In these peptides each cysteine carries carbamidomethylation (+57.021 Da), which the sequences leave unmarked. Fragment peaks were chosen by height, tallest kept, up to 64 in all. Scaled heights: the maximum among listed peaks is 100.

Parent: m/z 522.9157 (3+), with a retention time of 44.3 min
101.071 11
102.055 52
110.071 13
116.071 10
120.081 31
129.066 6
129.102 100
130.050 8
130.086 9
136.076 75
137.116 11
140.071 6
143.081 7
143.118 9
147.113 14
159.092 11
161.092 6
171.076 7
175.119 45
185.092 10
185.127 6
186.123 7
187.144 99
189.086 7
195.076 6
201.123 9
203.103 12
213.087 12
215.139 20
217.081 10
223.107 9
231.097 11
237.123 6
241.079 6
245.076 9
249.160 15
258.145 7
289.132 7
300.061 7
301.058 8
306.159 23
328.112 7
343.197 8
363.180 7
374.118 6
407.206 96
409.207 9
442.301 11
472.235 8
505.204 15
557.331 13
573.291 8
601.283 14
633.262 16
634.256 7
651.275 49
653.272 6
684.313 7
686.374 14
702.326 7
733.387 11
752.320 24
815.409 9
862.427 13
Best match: TLKVDEETEN(+0.98)TMR - 0.99
Mods: deamidation on N10
Formula: C63H107N17O27S
Precursor mass error: +0.6 ppm
Intensity explained: 52%
Protein: Collagen alpha-1(XII) chain (COL12A1, Q99715)
Taxon: Homo sapiens
Order not fixed by the main ion series: T1-L2, K3-V4, E9-N10
What each peak is: 187.14 a2; 407.21 y3; 102.06 imm E; 651.28 y5; 175.12 y1; 752.32 y6; 306.16 y2; 215.14 b2; 633.26 y5-H2O; 505.20 y4-NH3; 686.37 b6; 557.33 b5; 203.10 int ET-CO; 213.09 int ET-H2O; 442.30 b4; 231.10 int ET; 217.08 int N(+0.98)T; 815.41 b7; 245.08 int DE; 343.20 int KVD; 634.26 y5-NH3; 289.13 y2-NH3; 189.09 int N(+0.98)T-CO; 374.12 int DEE

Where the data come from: The sample analysed here came from Homo sapiens. Sample conditions: material: breast tumour tissue (FFPE) spiked with super-SILAC mix. Enzyme: trypsin. Fragmentation = HCD.